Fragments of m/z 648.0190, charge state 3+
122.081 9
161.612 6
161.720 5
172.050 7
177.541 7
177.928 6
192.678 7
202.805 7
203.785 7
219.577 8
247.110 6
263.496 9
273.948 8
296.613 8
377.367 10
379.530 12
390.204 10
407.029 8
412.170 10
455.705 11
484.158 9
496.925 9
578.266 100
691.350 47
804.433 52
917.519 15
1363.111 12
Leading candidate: IDGVEALNNVLLIGMTNR
Match confidence: 0.90
Modified residues: none
Calculated monoisotopic mass: 1941.0353 Da
Precursor mass error: -0.1 ppm
Cleavages seen: 5 of 17
Neutral mass: 1941.035 Da
Peak assignments: 390.20 (y3), 578.27 (y5), 691.35 (y6), 804.43 (y7), 917.52 (y8)

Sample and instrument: This sample is of Arabidopsis thaliana origin. Recorded for this sample: strain: Col-0; extract: anti-YFP co-immunoprecipitate. The proteins underwent trypsin digestion. Spectrometer: Q Exactive. Fragment m/z values are singly charged equivalents where a charge could be assigned, and as recorded otherwise.